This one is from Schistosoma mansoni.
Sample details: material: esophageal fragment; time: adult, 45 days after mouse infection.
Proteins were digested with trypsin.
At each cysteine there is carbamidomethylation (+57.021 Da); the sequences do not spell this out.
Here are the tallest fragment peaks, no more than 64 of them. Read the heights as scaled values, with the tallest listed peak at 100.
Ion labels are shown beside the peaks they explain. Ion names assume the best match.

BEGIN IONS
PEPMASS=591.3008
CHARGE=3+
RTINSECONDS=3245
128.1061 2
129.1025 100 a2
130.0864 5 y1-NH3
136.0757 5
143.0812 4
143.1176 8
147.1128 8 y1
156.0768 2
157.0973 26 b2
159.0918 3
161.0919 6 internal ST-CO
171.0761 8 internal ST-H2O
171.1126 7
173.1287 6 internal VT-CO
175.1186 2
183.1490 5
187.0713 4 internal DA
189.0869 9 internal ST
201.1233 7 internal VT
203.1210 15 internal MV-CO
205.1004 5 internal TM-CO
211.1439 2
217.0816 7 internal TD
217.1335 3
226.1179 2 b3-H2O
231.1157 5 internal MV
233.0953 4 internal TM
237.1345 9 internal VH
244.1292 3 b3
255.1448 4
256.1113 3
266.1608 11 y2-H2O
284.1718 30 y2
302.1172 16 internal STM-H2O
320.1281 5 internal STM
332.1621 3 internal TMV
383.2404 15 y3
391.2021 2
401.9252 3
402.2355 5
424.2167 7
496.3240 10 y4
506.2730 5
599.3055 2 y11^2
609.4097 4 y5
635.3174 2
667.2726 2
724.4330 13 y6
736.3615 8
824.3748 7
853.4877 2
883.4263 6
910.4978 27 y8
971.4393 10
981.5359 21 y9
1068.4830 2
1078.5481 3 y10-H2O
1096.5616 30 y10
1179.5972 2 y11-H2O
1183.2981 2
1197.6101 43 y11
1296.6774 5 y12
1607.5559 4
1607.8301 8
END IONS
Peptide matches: {"GVSTMVTDAGEDLIVHK": "secure"}
Mods: none; Formula: C75H126N20O27S; Calculated monoisotopic mass: 1770.8822 Da; Precursor mass error: -0.9 ppm; Bonds covered: 13 of 16; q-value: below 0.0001; Protein match: Caspase-3 (C4Q500); Position in protein: 183-199; Measured neutral mass: 1770.881 Da; Order taken from the database: G1-V2, T4-M5, G10-E11
Likely also present: GLEFTEFSPR/2 at m/z 591.79, with 171.11 (b2); 175.12 (y1); 506.27 (y4); 635.32 (y5); 736.36 (y6); 883.43 (y7)